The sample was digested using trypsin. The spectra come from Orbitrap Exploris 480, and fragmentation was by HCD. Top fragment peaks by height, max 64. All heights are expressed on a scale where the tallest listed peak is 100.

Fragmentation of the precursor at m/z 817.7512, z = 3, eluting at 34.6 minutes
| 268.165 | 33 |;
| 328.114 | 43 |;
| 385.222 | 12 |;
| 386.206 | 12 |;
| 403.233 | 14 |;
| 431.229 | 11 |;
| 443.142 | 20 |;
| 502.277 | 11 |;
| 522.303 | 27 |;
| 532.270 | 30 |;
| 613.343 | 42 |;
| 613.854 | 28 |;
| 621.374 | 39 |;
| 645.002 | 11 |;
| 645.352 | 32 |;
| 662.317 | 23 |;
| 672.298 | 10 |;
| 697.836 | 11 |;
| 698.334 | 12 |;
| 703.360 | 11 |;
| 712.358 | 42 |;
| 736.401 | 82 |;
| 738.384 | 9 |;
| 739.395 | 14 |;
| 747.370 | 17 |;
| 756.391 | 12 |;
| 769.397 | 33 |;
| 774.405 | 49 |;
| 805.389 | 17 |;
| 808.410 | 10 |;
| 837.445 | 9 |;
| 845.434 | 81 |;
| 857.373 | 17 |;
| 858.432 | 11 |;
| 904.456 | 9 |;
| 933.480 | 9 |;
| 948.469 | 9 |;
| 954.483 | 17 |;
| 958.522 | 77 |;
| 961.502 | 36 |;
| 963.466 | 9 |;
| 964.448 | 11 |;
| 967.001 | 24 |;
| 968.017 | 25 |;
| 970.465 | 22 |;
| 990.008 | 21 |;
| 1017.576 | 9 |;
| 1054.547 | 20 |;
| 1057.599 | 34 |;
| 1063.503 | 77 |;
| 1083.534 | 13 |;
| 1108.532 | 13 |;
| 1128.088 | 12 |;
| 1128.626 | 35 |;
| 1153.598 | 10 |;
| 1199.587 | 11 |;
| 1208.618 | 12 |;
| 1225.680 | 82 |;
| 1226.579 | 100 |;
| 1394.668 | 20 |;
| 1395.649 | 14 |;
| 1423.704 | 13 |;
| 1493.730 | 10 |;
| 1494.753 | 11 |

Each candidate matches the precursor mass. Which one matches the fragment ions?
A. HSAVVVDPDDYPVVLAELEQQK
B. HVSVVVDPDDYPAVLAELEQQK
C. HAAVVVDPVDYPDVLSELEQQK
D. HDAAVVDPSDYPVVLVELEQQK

B

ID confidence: 99%
Annotated peaks:
- 268.165: int PAV
- 328.114: int DPD
- 385.222: y3-H2O+
- 386.206: y3-NH3+
- 403.233: y3+
- 431.229: int YPAV
- 443.142: int DPDD
- 522.303: b5+
- 532.270: y4+
- 613.343: y11++
- 621.374: b6+
- 645.352: y5+
- 662.317: b12++
- 697.836: b13++
- 698.334: b13++ isotope
- 736.401: b7+
- 747.370: b14++
- 756.391: y6-H2O+
- 774.405: y6+
- 845.434: y7+
- 858.432: y15++
- 948.469: b9+
- 958.522: y8+
- 1057.599: y9+
- 1063.503: b10+
- 1128.626: y10+
- 1225.680: y11+
- 1226.579: b11+
- 1394.668: b13+
- 1493.730: b14+